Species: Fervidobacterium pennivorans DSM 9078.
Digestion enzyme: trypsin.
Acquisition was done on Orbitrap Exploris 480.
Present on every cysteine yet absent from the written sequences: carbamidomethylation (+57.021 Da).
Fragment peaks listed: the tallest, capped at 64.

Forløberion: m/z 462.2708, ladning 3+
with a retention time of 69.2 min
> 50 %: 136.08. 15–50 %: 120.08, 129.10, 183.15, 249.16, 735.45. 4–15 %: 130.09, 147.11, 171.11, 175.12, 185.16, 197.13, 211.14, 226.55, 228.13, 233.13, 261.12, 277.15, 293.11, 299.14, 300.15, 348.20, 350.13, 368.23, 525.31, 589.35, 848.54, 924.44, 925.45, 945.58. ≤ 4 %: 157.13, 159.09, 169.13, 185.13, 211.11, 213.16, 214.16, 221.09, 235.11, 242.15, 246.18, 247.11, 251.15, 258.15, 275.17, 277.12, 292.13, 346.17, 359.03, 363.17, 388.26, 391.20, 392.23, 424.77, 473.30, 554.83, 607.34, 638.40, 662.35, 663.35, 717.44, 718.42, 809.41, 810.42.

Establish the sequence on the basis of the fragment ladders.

The precursor appears at m/z 462.2708 with charge 3+; its neutral mass is 1383.791 Da.

y ions, from the C-terminus, starting at water plus a proton (19.018):
y1 147.11: +128.09 = K
y2 275.17: +128.06 = Q
y3 388.26: +113.09 = L/I
y4 525.31: +137.05 = H
y5 638.40: +113.09 = L/I
y6 735.45: +97.05 = P
y7 848.54: +113.09 = L/I
y8 945.58: +97.04 = P
From the final y ion to the full peptide (MH+): 439.22 = a gap (residues unknown)

These steps get as far as <gap 439.22>PLPLHLQK, leaving the gaps open. I and L are not distinguished.

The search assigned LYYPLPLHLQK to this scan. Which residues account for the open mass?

439.22 Da is LYY, whose residues add up to 439.211.
Whole peptide: calculated 1383.791 Da, measured 1383.791.

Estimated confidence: confident
Fragment ions:
  129.10 y1-H2O
  130.09 y1-NH3
  136.08 immonium Y
  147.11 y1
  183.15 int. PL-CO
  211.14 int. PL
  214.16 int. LQ-CO
  233.13 int. YP-CO
  242.15 int. LQ
  249.16 a2
  251.15 int. LH
  258.15 y2-NH3
  261.12 int. YP
  275.17 y2
  277.15 b2
  348.20 int. PLH
  368.23 y6^2
  388.26 y3
  424.77 y7^2
  473.30 y8^2
  525.31 y4
  554.83 y9^2
  589.35 int. PLHLQ
  638.40 y5
  718.42 y6-NH3
  735.45 y6
  848.54 y7
  945.58 y8